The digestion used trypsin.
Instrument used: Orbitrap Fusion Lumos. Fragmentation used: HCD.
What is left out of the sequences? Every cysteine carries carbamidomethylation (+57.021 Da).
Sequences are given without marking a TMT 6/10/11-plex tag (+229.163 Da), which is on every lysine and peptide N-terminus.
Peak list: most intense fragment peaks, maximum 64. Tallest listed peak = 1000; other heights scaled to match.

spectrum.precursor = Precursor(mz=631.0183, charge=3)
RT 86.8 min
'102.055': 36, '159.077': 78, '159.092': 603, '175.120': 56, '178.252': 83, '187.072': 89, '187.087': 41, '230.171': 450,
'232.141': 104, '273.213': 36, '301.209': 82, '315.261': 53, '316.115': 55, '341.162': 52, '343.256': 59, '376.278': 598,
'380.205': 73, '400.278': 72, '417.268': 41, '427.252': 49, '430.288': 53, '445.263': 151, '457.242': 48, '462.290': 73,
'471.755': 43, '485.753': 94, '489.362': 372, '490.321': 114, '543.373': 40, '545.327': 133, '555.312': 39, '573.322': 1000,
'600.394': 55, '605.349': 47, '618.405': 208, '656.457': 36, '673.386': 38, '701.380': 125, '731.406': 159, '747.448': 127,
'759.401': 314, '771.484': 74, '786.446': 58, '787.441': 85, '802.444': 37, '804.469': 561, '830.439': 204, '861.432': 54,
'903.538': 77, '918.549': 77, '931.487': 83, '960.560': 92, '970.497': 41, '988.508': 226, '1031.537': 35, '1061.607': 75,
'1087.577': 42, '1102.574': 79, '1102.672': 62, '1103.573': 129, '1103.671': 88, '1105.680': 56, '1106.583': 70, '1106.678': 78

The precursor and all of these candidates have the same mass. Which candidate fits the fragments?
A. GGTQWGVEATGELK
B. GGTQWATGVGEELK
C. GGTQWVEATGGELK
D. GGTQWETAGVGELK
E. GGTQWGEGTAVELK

Choice B, GGTQWATGVGEELK. b and y ions matched: 6 for A, 15 for B, 6 for C, 6 for D and 6 for E.

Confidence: 0.99
Matched peaks: 573.322: b4; 159.092: imm W; 376.278: y1; 804.469: y5; 230.171: intact tag; 489.362: y2; 759.401: b5; 988.508: b8; 618.405: y3; 830.439: b6; 731.406: a5; 445.263: b3; 545.327: a4; 747.448: y4; 960.560: y7; 187.072: int GE; 787.441: y5-NH3; 931.487: b7; 159.077: int GT; 903.538: y6; 1061.607: y8; 316.115: int GEE; 600.394: y3-H2O; 427.252: b3-H2O; 1087.577: b9; 417.268: a3; 970.497: b8-H2O; 555.312: b4-H2O; 802.444: a6; 102.055: imm E